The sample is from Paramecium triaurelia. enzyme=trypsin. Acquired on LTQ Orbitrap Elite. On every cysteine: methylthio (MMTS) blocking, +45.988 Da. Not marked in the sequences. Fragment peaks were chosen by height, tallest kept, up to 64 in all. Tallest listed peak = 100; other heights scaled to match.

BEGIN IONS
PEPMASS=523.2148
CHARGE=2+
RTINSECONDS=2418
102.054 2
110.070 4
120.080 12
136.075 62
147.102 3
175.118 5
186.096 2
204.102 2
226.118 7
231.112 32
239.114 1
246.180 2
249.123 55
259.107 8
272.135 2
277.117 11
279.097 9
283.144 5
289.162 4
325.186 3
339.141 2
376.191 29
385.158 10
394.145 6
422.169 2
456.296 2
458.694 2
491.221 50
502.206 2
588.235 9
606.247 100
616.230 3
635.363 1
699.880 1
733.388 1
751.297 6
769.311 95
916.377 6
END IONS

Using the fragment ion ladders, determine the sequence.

Precursor neutral mass is 1044.415 Da (m/z 523.2148, charge state 2+).

From the C-terminus, the y series, with water plus one proton (19.018) as its origin:
y1 175.118: +156.100 = R
y2 289.162: +114.044 = N
y3 376.191: +87.029 = S
y4 491.221: +115.030 = D
y5 606.247: +115.026 = D
y6 769.311: +163.064 = Y
y7 916.377: +147.066 = F
Gap from the last y ion to MH+: 129.05 = E

The matching sequence is EFYDDSNR, which has a calculated mass of 1044.415 Da.

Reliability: 0.99
Interpreted peaks: 175.118 (y1), 289.162 (y2), 376.191 (y3), 491.221 (y4), 606.247 (y5), 769.311 (y6), 385.158 (y6++), 916.377 (y7), 458.694 (y7++), 277.117 (b2), 272.135 (y2-NH3), 588.235 (y5-H2O), 751.297 (y6-H2O), 259.107 (b2-H2O), 422.169 (b3-H2O), 102.054 (a1), 249.123 (a2), 279.097 (internal-YD), 120.080 (Imm-F), 136.075 (Imm-Y)